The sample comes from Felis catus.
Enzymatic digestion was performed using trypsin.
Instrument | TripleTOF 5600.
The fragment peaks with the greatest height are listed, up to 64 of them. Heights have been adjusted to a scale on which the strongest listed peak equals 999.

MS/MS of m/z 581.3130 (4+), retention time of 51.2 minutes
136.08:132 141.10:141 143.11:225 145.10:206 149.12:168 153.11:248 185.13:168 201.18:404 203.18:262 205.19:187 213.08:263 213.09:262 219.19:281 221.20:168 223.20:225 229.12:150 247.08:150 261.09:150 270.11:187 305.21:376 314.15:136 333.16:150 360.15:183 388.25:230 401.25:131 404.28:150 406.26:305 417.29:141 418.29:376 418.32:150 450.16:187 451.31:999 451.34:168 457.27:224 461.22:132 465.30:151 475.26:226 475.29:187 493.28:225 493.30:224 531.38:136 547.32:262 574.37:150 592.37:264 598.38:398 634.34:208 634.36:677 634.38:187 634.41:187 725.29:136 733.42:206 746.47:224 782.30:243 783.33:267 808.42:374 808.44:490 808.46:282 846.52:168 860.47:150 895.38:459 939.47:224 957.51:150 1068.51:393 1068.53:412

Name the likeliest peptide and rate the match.
[iTRAQ8plex]-TSVTDMELALPDFFK[iTRAQ8plex]
Conf.: firm

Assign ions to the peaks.
451.31: y1; 598.38: y2; 860.47: y4; 406.26: b1; 493.30: b2; 592.37: b3; 808.44: b5; 939.47: b6; 1068.51: b7; 465.30: a2

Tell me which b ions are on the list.
b1, b2, b3, b5, b6 and b7.